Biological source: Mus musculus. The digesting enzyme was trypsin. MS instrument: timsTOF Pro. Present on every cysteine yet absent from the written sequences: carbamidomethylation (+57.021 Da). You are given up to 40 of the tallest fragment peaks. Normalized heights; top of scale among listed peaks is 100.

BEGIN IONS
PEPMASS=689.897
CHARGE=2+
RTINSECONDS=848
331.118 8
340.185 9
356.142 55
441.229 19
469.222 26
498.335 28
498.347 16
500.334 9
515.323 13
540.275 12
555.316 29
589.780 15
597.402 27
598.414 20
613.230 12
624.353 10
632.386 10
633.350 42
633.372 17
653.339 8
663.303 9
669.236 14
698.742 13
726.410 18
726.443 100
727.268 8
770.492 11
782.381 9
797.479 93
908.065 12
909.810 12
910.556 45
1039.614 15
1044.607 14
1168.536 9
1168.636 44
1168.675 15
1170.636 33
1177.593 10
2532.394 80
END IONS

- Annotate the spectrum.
  - y4, 498.335
- y5, 597.402
- y6, 726.443
- y7, 797.479
- y8, 910.556
- y9, 1039.614
- y10, 1168.675
- y11++, 633.350
- b3, 340.185
- b4, 469.222
- b6, 653.339
- b7, 782.381
- y11-H2O++, 624.353
- a4, 441.229
- int PEE, 356.142

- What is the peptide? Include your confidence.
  {"LPEELAEVPLIR": "99%"}

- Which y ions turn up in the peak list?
  y4, y5, y6, y7, y8, y9, y10 and y11.

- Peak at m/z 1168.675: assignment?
  mz=1168.675; ion=y10; description=the last 10 residues (EELAEVPLIR), charge 1+

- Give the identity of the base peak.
  Ion: y6. m/z: 726.443. Corresponds to the last 6 residues (EVPLIR), charge 1+.

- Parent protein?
  DISP complex protein LRCH3 (Lrch3, Q8BVU0), residues 211 to 222.